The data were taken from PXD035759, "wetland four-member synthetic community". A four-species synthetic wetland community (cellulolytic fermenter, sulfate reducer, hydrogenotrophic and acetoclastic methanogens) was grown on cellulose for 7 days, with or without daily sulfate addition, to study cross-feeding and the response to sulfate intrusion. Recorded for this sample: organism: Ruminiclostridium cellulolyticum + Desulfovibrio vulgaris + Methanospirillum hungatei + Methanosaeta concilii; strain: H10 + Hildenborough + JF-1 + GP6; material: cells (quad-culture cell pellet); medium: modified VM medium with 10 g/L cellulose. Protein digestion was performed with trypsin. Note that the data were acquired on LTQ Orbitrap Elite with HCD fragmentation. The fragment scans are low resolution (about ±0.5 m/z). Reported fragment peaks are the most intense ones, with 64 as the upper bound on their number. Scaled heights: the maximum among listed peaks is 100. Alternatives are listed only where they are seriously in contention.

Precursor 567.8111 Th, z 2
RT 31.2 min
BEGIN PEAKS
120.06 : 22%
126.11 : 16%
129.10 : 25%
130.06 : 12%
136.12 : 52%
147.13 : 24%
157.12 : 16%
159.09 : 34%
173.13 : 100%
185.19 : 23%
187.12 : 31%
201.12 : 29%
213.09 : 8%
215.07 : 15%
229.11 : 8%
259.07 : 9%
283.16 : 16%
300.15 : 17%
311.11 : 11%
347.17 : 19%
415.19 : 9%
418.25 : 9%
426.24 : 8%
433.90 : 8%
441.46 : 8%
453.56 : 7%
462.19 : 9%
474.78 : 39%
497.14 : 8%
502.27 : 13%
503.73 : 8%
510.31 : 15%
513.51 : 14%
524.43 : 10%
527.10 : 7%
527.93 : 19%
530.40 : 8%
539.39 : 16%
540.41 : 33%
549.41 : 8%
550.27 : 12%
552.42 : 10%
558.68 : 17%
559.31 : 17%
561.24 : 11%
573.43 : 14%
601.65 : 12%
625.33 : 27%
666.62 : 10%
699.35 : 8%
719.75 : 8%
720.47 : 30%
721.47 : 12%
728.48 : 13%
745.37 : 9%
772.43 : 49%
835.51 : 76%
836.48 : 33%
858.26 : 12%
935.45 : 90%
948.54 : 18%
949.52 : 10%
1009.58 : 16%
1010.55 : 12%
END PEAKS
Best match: DAIDFANLKK
Assignment confidence: high
Not ruled out: none in contention
Molecular formula: C51H83N13O16
Monoisotopic mass: 1133.6081 Da
Precursor error: -0.4 ppm
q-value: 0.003
Source protein: cellulase (Ccel_0286, B8I593)
Protein positions: 78-87
Species: Ruminiclostridium cellulolyticum
Cleavage: one end was not made by the enzyme
Residues whose order the peaks leave open: N7-K9
Peak annotations: imm F (120.06), y1-H2O (129.10), y1 (147.13), a2 (159.09), b2 (187.12), b3 (300.15), b4 (415.19), y7^2+ (418.25), y8^2+ (474.78), y4 (502.27), y9^2+ (510.31), prec-H2O^2+ (558.68), y5 (573.43), y6 (720.47), y6 isotope (721.47), y7 (835.51), y7 isotope (836.48), y8 (948.54), y8 isotope (949.52)